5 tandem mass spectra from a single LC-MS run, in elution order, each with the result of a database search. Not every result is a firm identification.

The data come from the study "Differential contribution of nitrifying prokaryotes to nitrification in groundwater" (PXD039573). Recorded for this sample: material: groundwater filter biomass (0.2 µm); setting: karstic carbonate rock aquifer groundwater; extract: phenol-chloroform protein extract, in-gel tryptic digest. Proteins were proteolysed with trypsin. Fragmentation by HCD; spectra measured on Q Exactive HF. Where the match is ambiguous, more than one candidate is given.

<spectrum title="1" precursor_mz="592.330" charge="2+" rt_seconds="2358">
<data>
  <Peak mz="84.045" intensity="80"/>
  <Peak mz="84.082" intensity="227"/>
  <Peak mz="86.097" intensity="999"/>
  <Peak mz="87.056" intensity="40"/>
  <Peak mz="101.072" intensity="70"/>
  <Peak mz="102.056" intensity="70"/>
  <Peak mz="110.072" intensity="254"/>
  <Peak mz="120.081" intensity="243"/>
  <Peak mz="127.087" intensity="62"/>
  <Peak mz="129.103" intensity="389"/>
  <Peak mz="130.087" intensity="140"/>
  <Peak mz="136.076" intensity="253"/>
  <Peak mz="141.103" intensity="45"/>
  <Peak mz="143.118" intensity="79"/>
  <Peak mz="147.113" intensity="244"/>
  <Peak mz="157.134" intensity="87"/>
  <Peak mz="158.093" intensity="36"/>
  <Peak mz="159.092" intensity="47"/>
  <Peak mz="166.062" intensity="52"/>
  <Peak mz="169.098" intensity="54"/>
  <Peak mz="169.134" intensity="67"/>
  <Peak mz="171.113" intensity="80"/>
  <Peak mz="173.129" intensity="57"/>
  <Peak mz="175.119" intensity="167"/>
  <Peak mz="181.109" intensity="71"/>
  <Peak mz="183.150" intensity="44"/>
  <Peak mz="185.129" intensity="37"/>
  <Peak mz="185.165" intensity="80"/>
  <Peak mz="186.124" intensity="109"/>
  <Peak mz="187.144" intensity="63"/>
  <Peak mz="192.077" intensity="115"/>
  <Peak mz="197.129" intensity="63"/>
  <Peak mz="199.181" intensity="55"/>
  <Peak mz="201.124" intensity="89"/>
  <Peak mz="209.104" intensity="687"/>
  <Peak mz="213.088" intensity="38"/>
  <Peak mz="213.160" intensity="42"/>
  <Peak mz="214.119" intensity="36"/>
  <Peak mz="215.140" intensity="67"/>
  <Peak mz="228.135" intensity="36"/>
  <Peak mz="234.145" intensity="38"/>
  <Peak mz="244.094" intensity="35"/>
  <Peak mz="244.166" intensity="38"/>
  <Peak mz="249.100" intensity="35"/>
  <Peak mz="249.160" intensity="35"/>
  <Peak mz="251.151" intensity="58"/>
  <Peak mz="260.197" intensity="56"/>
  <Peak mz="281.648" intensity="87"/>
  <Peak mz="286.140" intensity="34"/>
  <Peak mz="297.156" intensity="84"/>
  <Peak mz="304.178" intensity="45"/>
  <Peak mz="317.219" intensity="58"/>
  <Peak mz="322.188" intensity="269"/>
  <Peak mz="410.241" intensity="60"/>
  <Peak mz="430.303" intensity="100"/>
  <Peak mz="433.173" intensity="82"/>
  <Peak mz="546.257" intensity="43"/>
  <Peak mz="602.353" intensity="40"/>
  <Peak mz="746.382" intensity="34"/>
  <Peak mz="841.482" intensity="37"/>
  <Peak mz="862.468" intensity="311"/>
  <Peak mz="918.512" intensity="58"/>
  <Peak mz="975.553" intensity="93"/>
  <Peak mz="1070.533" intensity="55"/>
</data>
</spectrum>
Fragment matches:
imm(L/I) 86.097
b2 209.104
y1-H2O 129.103
y8 862.468
b3 322.188
imm(H) 110.072
imm(Y) 136.076
y1 147.113
imm(K-NH3) 84.082
y1-NH3 130.087
y4 430.303
y9 975.553
int. PYGD 433.173
int. IG 171.113
int. IG-CO 143.118
a2 181.109
int. HL 251.151
y3 317.219
y2 260.197
b3-H2O 304.178
int. PYGDI 546.257
y6 602.353
int. GDI 286.140
Candidates, best first: {"AHLPYGDIGIK": "98%"}
Theoretical neutral mass: 1182.6397 Da
Backbone bonds with an ion: 7 of 10
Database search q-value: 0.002

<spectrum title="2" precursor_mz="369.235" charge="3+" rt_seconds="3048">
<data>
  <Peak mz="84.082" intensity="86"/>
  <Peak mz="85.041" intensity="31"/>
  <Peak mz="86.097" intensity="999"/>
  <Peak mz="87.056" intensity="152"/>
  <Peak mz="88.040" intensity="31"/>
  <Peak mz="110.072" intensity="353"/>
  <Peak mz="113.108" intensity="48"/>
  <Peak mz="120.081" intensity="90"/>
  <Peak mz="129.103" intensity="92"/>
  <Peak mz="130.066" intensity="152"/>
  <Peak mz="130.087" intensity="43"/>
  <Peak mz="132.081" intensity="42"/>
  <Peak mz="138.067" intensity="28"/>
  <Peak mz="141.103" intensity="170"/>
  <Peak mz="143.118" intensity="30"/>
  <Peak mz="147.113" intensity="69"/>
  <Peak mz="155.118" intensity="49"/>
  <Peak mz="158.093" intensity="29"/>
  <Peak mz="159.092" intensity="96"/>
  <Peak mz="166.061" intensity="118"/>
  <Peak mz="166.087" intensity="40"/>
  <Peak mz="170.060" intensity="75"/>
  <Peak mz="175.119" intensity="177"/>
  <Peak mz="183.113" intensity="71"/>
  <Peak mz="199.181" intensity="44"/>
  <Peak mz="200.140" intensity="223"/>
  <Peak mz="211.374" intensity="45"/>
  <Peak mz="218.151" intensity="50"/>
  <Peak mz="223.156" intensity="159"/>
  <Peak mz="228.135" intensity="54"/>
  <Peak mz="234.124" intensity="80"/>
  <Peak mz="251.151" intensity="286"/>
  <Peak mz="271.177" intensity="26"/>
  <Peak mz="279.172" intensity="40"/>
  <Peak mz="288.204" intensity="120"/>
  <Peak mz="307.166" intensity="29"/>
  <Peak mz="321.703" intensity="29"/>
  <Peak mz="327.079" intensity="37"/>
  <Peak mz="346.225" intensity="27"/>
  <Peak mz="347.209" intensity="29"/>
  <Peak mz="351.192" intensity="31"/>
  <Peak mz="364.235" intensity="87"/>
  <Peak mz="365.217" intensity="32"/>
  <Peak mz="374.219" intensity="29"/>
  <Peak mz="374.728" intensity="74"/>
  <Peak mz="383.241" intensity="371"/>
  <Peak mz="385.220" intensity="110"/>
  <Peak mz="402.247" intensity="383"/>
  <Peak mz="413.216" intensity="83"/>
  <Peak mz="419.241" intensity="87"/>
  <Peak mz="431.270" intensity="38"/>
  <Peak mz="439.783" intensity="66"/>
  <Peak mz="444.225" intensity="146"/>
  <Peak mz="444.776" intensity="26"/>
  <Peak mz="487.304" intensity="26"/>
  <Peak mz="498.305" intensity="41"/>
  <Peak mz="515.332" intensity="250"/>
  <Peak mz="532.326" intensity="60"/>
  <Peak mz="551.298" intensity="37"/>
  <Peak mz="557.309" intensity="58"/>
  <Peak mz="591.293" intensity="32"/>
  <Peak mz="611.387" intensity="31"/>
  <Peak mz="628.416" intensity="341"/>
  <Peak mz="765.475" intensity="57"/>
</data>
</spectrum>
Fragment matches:
imm(L/I) 86.097
y3 402.247
y6++ 383.241
imm(H) 110.072
y5 628.416
int. IH 251.151
y4 515.332
a2 200.140
y1 175.119
int. IH-CO 223.156
a1 87.056
y2 288.204
y3-NH3 385.220
int. LIH 364.235
y6-NH3++ 374.728
y7++ 439.783
y6 765.475
b2 228.135
y4-NH3 498.305
y7-NH3++ 431.270
y5-NH3 611.387
y1-NH3 158.093
y2-NH3 271.177
Candidates, best first: {"NLIHIINLR": "99%"}
Theoretical neutral mass: 1104.6768 Da
Backbone bonds with an ion: 7 of 8
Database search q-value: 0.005

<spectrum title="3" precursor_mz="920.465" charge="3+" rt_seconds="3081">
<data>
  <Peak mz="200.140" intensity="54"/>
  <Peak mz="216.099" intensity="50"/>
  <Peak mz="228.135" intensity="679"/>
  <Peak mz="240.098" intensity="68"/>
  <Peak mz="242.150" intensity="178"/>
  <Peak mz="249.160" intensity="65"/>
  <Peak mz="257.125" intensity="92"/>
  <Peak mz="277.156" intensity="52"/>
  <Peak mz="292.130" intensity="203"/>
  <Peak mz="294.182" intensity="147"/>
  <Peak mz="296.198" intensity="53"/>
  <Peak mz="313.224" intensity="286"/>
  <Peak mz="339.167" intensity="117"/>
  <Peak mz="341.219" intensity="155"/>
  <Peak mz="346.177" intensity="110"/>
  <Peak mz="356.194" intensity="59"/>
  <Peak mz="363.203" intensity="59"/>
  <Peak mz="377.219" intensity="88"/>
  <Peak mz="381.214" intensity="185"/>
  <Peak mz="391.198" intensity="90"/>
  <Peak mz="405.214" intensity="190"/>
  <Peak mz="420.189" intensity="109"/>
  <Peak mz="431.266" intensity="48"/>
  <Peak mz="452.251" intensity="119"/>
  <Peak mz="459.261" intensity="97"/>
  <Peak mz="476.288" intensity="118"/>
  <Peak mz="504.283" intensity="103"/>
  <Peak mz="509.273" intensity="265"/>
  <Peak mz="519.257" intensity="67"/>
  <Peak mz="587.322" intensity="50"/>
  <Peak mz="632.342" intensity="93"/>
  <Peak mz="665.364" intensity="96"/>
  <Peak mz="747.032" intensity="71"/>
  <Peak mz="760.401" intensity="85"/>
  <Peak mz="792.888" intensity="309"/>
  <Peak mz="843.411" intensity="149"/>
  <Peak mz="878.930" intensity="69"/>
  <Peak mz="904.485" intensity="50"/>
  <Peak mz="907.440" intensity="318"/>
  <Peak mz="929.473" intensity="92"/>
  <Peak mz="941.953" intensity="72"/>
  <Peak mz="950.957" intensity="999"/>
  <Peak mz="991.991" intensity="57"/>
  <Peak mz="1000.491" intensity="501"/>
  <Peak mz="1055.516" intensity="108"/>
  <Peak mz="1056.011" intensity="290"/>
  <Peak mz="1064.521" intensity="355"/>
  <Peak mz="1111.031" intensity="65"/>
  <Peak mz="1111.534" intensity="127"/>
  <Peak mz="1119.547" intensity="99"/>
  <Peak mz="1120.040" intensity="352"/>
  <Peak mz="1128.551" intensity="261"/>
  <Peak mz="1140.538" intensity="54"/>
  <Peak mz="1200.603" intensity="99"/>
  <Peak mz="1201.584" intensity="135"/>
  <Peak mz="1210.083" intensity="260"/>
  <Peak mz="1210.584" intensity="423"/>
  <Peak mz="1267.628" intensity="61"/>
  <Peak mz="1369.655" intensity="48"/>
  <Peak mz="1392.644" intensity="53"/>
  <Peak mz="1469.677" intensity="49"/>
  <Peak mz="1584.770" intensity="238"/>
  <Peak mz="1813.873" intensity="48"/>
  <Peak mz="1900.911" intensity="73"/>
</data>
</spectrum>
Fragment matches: none
Candidates, best first: not identified

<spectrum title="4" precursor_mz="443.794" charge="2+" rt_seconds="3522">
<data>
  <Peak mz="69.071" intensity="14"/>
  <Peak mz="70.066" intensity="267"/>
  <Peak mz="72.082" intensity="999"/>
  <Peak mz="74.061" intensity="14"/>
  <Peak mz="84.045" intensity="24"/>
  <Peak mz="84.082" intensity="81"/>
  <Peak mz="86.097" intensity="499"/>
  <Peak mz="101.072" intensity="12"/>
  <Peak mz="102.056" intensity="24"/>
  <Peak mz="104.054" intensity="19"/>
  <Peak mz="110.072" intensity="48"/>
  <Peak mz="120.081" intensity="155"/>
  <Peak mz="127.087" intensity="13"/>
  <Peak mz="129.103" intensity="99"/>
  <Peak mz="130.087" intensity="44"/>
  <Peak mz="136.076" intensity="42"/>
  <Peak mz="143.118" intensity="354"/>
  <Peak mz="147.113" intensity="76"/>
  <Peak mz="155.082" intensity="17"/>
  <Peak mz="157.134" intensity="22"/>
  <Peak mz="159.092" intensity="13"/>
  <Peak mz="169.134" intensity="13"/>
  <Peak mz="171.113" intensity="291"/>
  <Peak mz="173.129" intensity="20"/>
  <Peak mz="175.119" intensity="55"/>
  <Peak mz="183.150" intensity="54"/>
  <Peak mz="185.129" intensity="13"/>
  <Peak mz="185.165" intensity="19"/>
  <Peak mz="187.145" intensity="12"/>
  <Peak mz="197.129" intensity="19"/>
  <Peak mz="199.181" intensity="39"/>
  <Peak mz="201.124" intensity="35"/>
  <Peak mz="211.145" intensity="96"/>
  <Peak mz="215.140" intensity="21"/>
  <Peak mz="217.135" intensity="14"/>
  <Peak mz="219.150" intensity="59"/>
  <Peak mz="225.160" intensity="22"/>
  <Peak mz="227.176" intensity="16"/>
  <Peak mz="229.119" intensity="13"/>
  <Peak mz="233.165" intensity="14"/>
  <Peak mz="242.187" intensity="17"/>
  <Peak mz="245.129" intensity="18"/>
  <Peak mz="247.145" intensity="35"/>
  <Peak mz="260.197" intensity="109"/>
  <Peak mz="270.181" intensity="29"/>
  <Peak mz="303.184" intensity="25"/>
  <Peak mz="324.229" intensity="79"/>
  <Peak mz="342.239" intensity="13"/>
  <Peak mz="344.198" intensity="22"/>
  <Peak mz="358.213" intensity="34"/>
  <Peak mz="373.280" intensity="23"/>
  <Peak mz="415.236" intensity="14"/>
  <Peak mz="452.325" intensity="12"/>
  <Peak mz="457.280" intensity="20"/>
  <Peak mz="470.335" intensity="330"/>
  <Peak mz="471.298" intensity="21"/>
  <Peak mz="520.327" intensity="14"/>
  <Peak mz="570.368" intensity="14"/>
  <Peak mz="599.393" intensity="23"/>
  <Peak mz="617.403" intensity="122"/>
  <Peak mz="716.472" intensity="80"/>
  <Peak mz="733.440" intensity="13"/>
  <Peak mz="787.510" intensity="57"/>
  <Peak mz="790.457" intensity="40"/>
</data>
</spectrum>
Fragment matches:
imm(V) 72.082
imm(L/I) 86.097
a2 143.118
y4 470.335
b2 171.113
imm(P) 70.066
imm(F) 120.081
y5 617.403
y2 260.197
y1-H2O 129.103
int. PL 211.145
imm(K-NH3) 84.082
y6 716.472
int. PLL 324.229
y1 147.113
int. VF-CO 219.150
y7 787.510
int. PL-CO 183.150
y1-NH3 130.087
int. LL-CO 199.181
int. VF 247.145
int. FPL 358.213
b3 270.181
y3 373.280
int. VFP 344.198
int. FPLL 471.298
int. VFPL 457.280
int. FP 245.129
a3 242.187
int. LL 227.176
int. AVFP 415.236
int. FP-CO 217.135
y4-H2O 452.325
Candidates, best first: {"VAVFPLLK": "99%"}
Theoretical neutral mass: 885.5688 Da
Backbone bonds with an ion: 7 of 7
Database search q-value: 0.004

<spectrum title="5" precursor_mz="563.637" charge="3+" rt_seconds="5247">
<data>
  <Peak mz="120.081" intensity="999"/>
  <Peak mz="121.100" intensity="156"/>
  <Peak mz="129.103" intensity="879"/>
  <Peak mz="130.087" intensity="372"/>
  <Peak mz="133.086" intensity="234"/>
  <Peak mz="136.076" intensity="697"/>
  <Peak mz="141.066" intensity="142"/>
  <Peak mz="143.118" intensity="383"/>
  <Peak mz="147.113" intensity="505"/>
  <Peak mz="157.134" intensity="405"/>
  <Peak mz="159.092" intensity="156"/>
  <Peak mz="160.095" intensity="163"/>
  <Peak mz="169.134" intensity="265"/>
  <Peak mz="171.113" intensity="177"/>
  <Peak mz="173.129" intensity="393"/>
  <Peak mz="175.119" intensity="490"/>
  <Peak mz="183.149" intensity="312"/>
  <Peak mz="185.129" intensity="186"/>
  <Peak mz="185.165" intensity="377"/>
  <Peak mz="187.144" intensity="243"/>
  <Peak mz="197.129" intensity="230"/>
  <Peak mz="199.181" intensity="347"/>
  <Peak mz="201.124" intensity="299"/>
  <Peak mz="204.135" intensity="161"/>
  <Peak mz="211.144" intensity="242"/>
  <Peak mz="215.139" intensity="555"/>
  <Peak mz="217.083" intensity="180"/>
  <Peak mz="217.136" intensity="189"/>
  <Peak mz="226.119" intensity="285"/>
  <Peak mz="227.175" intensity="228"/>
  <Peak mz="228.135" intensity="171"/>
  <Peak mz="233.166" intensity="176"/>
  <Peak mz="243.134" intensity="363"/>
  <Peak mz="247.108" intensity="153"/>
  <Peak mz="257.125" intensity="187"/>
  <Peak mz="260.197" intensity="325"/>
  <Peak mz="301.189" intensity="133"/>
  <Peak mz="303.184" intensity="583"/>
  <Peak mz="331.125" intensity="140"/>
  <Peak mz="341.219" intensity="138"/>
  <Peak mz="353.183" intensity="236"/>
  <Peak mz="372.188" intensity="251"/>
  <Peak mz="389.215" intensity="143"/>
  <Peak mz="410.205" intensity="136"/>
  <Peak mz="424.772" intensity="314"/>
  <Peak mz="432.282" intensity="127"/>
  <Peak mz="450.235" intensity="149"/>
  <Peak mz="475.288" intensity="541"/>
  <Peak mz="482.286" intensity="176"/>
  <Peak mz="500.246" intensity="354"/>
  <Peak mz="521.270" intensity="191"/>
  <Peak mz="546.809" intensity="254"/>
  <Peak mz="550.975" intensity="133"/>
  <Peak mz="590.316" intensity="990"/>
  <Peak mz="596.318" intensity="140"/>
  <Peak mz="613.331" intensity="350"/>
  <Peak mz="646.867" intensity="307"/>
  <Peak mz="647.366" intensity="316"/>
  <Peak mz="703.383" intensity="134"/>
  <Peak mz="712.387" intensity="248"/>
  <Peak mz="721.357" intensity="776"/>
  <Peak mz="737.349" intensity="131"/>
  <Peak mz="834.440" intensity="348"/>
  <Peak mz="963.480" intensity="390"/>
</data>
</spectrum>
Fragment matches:
y6 590.316
y1-H2O 129.103
y7 721.357
y5 475.288
y1 147.113
y9 963.480
y1-NH3 130.087
b5 500.246
b6 613.331
y8 834.440
y2 260.197
y4-NH3++ 201.124
b3-H2O 226.119
b4 372.188
int. DGSA 331.125
Candidates, best first: {"GSVQQLIELMDGSALK": "99%"}
Theoretical neutral mass: 1687.8815 Da
Backbone bonds with an ion: 10 of 15
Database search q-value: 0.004